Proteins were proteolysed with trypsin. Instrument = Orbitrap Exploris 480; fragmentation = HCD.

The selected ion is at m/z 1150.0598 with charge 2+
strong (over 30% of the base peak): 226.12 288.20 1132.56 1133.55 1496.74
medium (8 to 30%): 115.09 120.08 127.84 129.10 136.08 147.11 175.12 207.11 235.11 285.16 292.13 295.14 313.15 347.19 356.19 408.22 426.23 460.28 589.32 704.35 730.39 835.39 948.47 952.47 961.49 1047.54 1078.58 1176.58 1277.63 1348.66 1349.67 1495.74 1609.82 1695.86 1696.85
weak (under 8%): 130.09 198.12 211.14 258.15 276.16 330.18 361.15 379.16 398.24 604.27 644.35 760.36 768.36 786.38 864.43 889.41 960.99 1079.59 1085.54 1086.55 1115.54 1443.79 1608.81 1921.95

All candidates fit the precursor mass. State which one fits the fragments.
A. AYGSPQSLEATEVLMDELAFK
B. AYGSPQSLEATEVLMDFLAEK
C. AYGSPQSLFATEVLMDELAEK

Selected: C, AYGSPQSLFATEVLMDELAEK. Matched ions (b and y): 9 for A, 12 for B and 20 for C.

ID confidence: 99%
Identified fragments:
120.08 immonium F
129.10 y1-H2O
130.09 y1-NH3
136.08 immonium Y
147.11 y1
207.11 a2
235.11 b2
258.15 y2-H2O
276.16 y2
292.13 b3
295.14 int(SPQ-H2O)
313.15 int(SPQ)
347.19 y3
361.15 b4-H2O
379.16 b4
426.23 int(PQSL)
460.28 y4
589.32 y5
604.27 b6
704.35 y6
786.38 b8-H2O
835.39 y7
948.47 y8
952.47 y17-NH3++
960.99 y17++
961.49 y17++ isotope
1047.54 y9
1176.58 y10
1277.63 y11
1348.66 y12
1349.67 y12 isotope
1495.74 y13
1496.74 y13 isotope
1608.81 y14
1609.82 y14 isotope
1695.86 y15
1696.85 y15 isotope